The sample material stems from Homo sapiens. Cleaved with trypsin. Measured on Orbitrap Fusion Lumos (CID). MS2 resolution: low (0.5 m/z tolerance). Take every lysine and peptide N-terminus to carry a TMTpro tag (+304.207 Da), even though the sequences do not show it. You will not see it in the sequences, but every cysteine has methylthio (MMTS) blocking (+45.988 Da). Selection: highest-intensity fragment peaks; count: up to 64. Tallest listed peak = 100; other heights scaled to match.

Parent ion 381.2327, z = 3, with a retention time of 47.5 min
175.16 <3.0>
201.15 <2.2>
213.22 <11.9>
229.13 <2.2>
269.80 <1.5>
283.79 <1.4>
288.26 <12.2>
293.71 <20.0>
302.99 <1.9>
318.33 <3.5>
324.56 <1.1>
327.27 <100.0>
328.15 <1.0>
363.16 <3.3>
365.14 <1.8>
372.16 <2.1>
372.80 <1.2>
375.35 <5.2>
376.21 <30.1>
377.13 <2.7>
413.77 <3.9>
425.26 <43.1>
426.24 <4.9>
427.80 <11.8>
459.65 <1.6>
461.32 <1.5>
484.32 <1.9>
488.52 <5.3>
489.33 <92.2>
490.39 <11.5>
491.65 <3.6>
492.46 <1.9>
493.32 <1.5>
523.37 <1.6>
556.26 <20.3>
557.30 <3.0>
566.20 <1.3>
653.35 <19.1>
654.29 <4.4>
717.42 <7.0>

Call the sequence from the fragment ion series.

The precursor's neutral mass is 1140.676 Da, given m/z 381.2327 and charge 3+.

y ladder from the C-terminus, baseline water + proton = 19.018:
y1 175.16: +156.14 = R
y2 288.26: +113.10 = L/I
y3 425.26: +137.00 = H
y4 556.26: +131.00 = M
y5 653.35: +97.09 = P
Last y ion to MH+: 488.33 = a gap that may be A + L/I, or P + S, after taking off the terminal +304.21 (this step gives no order)

b series read N-terminus first; origin at a proton (1.007):
b1 376.21: +375.20 = A with the terminal +304.21
b2 489.33: +113.12 = L/I
b4 717.42: +228.09 = a gap that may be D + L/I, or E + V, or M + P, or N + N (this step gives no order)
Mass difference, last b ion to MH+ minus H2O: 406.25 = residues left unassigned

Peptide match ALPMHIR; calc. mass 1140.676 Da. Telling L from I takes more than these masses.

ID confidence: 99%
Annotated peaks: {"y1": 175.16, "y3^2+": 213.22, "y2": 288.26, "b3^2+": 293.71, "y5^2+": 327.27, "b1": 376.21, "b1 isotope": 377.13, "y3": 425.26, "y3 isotope": 426.24, "b5^2+": 427.80, "b2": 489.33, "b2 isotope": 490.39, "y4": 556.26, "y4 isotope": 557.30, "y5": 653.35, "y5 isotope": 654.29, "b4": 717.42}